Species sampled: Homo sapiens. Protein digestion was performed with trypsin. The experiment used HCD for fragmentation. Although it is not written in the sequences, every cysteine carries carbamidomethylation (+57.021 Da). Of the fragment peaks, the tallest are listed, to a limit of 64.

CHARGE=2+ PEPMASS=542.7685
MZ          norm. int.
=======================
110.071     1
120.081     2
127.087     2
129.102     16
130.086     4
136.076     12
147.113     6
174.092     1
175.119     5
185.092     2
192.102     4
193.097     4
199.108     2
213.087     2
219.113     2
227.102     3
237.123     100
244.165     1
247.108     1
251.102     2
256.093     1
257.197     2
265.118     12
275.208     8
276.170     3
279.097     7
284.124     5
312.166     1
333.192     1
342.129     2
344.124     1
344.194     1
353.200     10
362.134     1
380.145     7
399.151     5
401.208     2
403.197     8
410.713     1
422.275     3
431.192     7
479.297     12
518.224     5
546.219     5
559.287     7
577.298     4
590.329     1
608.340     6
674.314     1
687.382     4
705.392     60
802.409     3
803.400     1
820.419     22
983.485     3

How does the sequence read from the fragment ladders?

The precursor has m/z 542.7685 and charge 2+, which gives a neutral mass of 1083.522 Da.

y ions read from the C-terminal end; the starting point is water plus a proton (19.018):
y1 147.113: +128.095 = K
y2 275.208: +128.095 = K
y3 422.275: +147.067 = F
y4 479.297: +57.022 = G
y5 608.340: +129.043 = E
y6 705.392: +97.052 = P
y7 820.419: +115.027 = D
y8 983.485: +163.066 = Y
Between the last y ion and the whole peptide (MH+): 101.04 = T

Reading the b ions from the N-terminus, with a proton (1.007) as the start:
b2 265.118: +264.111 = possibly T + Y (order not shown)
b3 380.145: +115.027 = D

The peptide comes out as TYDPEGFKK, calculated mass 1083.524 Da.

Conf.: almost certain
Peak annotations:
immonium F	120.081
y1-H2O	129.102
y1-NH3	130.086
immonium Y	136.076
y1	147.113
int. DP-CO	185.092
int. PE-CO	199.108
int. DP	213.087
int. PE	227.102
a2	237.123
b2-H2O	247.108
int. YD-CO	251.102
y2-H2O	257.197
b2	265.118
y2	275.208
int. FK	276.170
int. YD	279.097
int. PEG	284.124
int. GFK	333.192
int. DPE	342.129
y6-H2O 2+	344.194
y6 2+	353.200
b3-H2O	362.134
b3	380.145
int. DPEG	399.151
y7 2+	410.713
y3	422.275
int. PEGF	431.192
y4	479.297
int. PEGFK	559.287
y5-H2O	590.329
y5	608.340
y6-H2O	687.382
y6	705.392
y7-H2O	802.409
y7-NH3	803.400
y7	820.419
y8	983.485